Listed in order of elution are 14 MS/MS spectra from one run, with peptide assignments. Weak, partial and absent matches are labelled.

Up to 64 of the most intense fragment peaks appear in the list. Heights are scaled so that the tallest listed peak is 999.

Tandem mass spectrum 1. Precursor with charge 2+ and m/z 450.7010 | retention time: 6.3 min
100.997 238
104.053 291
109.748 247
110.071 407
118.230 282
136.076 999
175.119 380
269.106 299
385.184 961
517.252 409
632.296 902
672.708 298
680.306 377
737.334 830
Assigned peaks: 136.076 immonium Y, 737.334 y7, 517.252 y5, 175.119 y1, 680.306 y6
Likeliest peptide: YGYGNNGR
Posterior probability: 95%
Intensity explained: 43%
Backbone bonds with an ion: 4 of 7
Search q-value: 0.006

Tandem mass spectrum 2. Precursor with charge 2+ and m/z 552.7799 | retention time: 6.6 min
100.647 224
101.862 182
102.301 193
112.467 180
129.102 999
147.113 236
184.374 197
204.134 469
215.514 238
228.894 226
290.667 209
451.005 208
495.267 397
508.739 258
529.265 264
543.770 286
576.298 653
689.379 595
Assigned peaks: 129.102 y1-H2O, 576.298 y6, 689.379 y7, 204.134 y2, 495.267 y10 2+, 543.770 p-H2O 2+, 529.265 b5, 147.113 y1
Likeliest peptide: DGDKITVGDGK
Posterior probability: 95%
Intensity explained: 65%
Backbone bonds with an ion: 5 of 10
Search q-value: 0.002

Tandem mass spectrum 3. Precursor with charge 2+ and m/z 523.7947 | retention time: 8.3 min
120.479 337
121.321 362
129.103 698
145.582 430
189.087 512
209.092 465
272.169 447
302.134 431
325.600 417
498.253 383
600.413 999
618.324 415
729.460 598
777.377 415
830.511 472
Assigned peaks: 600.413 y5, 129.103 y1-H2O, 729.460 y6, 189.087 a2, 830.511 y7, 302.134 int. TEA
Likeliest peptide: DTTEAIIRK
Posterior probability: 90%
Intensity explained: 50%
Backbone bonds with an ion: 3 of 8
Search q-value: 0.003

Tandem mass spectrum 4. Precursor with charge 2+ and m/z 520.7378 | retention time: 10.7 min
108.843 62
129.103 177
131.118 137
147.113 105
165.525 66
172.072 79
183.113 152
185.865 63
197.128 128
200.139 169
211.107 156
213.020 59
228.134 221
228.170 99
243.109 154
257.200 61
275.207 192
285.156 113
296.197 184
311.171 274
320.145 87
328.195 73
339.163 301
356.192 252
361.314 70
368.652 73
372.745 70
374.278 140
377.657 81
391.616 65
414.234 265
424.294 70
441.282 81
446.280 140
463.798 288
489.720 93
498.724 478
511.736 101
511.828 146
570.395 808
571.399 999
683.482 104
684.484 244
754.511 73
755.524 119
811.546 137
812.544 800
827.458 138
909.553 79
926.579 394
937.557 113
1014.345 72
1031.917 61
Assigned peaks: no assignments
Likeliest peptide: unknown
Seems to contain ions of: LNGAIPVVKK/2 at m/z 519.84, with 147.113 y1, 228.134 b2, 275.207 y2, 285.156 b3, 356.192 b4, 374.278 y3, 570.395 y5, 683.482 y6

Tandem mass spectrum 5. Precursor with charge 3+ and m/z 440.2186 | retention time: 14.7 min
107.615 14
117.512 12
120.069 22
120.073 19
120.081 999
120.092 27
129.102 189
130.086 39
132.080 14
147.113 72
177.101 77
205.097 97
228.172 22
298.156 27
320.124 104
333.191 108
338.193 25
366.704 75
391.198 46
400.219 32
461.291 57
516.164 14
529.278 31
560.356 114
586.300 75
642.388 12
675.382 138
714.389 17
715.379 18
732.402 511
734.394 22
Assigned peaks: no assignments
Likeliest peptide: unassigned

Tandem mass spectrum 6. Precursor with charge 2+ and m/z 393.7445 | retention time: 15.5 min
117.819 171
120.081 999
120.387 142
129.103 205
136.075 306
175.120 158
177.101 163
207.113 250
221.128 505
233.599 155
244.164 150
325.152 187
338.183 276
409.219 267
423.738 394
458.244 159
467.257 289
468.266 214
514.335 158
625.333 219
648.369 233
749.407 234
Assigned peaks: no assignments
Likeliest peptide: no confident match

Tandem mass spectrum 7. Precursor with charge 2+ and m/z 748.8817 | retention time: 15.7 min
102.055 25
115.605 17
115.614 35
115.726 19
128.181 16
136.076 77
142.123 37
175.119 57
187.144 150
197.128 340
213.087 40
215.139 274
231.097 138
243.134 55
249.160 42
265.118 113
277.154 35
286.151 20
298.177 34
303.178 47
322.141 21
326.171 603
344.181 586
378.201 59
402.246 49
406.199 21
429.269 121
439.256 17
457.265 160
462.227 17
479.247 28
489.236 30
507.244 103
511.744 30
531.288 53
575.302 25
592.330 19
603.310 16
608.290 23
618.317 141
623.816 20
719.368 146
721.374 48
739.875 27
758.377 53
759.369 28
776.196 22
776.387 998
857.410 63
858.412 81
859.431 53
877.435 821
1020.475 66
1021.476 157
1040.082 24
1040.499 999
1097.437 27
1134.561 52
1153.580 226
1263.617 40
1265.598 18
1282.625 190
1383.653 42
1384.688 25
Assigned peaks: no assignments
Likeliest peptide: unassigned

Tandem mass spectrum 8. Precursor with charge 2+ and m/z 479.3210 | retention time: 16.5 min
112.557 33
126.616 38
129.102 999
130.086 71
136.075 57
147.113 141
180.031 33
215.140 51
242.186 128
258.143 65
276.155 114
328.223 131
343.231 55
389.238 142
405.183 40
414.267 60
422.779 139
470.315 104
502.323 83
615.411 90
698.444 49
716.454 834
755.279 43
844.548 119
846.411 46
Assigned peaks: 129.102 y1-H2O, 716.454 y6, 389.238 y3, 147.113 y1, 422.779 y7 2+, 328.223 int. TLL, 242.186 b2, 844.548 y7, 276.155 y2, 470.315 p-H2O 2+, 615.411 y5, 502.323 y4, 130.086 y1-NH3, 258.143 y2-H2O, 414.267 y7-NH3 2+, 343.231 b3, 215.140 int. TL, 698.444 y6-H2O
Likeliest peptide: LKTLLIEK
Posterior probability: 99%
Intensity explained: 92%
Backbone bonds with an ion: 7 of 7
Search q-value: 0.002

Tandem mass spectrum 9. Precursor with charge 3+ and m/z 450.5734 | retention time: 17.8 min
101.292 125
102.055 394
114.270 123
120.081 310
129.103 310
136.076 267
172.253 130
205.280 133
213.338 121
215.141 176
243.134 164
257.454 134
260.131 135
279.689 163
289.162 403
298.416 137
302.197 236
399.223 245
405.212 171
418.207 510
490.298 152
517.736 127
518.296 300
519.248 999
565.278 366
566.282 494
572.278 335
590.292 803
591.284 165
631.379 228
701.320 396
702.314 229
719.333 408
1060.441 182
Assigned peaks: 519.248 y4, 590.292 y5, 418.207 y3, 719.333 y6, 289.162 y2, 701.320 y6-H2O, 102.055 immonium E, 572.278 y5-H2O, 120.081 immonium F, 518.296 b4, 702.314 y6-NH3, 631.379 b5, 215.141 int. EI-CO, 405.212 b3, 243.134 int. EI, 260.131 y4 2+
Likeliest peptide: FKEILEATENR
Posterior probability: 99%
Intensity explained: 62%
Backbone bonds with an ion: 7 of 10
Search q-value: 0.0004

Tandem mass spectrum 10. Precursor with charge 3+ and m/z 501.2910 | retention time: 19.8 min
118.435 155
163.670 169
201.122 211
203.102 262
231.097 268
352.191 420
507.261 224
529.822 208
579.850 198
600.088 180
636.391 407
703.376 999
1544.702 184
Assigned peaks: 636.391 y11 2+, 231.097 b2, 203.102 a2, 579.850 y10 2+
Likeliest peptide: TELTLNALKNKEK
Posterior probability: 60%

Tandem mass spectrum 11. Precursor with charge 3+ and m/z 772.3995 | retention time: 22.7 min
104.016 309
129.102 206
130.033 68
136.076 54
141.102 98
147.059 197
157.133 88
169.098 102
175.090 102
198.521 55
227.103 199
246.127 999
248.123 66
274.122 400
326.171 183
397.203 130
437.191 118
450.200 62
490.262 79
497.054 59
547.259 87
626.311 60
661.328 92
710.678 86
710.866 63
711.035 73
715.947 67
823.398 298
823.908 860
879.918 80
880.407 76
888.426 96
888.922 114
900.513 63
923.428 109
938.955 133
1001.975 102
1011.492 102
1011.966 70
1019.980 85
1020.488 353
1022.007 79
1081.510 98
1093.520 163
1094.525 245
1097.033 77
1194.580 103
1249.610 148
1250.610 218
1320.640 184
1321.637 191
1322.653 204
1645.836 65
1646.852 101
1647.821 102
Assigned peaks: no assignments
Likeliest peptide: unidentified

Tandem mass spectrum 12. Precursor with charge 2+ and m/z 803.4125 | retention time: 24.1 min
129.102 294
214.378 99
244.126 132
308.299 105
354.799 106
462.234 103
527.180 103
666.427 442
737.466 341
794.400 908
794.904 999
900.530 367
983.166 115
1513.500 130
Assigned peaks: no assignments
Likeliest peptide: none found

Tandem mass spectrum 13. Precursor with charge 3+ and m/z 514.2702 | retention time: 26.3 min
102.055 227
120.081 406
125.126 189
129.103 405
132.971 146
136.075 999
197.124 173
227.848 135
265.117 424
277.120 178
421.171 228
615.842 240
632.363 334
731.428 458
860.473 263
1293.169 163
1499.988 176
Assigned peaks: 136.075 immonium Y, 731.428 y6, 265.117 a2, 120.081 immonium F, 129.103 y1-H2O, 632.363 y5, 860.473 y7, 615.842 y10-H2O 2+, 421.171 b3, 102.055 immonium E, 277.120 int. FE
Likeliest peptide: YEQIFEVEDLKK
Posterior probability: 90%
Intensity explained: 81%
Backbone bonds with an ion: 4 of 11
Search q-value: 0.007

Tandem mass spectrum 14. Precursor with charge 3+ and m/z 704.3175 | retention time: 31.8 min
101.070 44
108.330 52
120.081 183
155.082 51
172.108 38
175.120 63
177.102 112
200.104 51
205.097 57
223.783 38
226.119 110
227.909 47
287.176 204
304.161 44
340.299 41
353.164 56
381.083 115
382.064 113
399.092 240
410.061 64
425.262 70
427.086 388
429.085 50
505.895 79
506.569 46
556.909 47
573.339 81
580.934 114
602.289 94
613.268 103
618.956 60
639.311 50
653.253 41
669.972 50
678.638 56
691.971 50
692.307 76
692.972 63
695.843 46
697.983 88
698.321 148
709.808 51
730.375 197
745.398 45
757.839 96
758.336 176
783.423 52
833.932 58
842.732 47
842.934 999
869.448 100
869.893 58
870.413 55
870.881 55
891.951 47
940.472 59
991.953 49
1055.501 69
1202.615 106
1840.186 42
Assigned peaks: no assignments
Likeliest peptide: unassigned

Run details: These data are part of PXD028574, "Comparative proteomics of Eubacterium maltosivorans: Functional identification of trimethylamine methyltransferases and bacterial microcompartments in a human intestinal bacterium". The sample under study is from Eubacterium maltosivorans. Eubacterium maltosivorans, a human gut bacterium, was grown on different quaternary amines (carnitine, choline, betaine) and a further condition to identify proteins such as trimethylamine methyltransferases and bacterial microcompartment proteins involved in their degradation. Each condition was done in two biological replicates and analysed by shotgun proteomics. Experimental condition: material: cells; medium: basal medium with 2.5 g/L peptone and 2.5 g/L yeast extract; treatment: betaine; dose: 20 mM; time: late exponential phase. Proteins were proteolysed with trypsin. Spectra were recorded on Orbitrap Exploris 480 using HCD fragmentation.